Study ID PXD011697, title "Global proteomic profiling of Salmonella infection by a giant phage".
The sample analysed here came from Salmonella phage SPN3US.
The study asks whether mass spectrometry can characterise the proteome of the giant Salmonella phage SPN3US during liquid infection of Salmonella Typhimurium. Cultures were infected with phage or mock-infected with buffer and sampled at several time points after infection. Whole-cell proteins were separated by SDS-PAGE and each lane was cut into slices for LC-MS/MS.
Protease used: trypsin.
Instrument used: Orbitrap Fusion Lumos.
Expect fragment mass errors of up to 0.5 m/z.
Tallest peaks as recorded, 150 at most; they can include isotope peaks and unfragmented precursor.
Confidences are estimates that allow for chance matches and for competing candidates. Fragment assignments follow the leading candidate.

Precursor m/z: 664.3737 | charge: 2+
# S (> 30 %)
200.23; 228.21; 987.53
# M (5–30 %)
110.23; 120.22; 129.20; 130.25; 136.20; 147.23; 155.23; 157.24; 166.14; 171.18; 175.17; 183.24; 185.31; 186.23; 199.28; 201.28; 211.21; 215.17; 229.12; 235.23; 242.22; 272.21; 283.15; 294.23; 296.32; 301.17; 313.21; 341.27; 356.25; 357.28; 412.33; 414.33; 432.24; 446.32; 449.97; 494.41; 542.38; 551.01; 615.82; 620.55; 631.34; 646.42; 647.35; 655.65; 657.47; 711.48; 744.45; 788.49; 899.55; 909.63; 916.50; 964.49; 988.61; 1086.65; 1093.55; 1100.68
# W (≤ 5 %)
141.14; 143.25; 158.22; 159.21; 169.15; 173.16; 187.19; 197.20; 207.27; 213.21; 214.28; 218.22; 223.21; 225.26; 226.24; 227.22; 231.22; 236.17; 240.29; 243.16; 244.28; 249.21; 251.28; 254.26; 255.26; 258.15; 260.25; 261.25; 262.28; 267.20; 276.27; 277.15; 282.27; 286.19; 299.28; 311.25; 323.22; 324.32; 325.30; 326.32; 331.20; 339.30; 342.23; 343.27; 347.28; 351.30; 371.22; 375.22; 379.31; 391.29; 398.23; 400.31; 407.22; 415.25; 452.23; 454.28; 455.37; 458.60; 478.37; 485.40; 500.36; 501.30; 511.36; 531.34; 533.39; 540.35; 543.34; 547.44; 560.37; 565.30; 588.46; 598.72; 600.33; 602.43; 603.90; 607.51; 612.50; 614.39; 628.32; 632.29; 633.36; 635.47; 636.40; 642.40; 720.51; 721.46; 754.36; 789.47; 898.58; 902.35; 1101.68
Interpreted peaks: 129.20 -> y(1)-H2O, 147.23 -> y(1), 200.23 -> a(2), 211.21 -> b(2)-NH3, 228.21 -> b(2), 242.22 -> y(2)-H2O, 260.25 -> y(2), 313.21 -> a(3), 323.22 -> b(3)-H2O, 339.30 -> y(3)-H2O, 341.27 -> b(3), 357.28 -> y(3), 412.33 -> b(4), 485.40 -> y(4), 540.35 -> b(5), 542.38 -> y(5), 543.34 -> y(5) isotope, 551.01 -> y(10) 2+, 655.65 -> precursor-H2O 2+, 657.47 -> y(6), 788.49 -> y(7), 789.47 -> y(7) isotope, 899.55 -> y(8)-NH3, 916.50 -> y(8), 987.53 -> y(9), 988.61 -> y(9) isotope, 1100.68 -> y(10), 1101.68 -> y(10) isotope
Suggested sequence: NILAQMN[Deamidated]GKPLK
Confidence in the match: firm, 98%
Modified residues: deamidation on N7
Precursor error: -0.1 ppm
Explained intensity: 41%
Cleavages seen: 10 of 11
Neutral mass: 1326.733 Da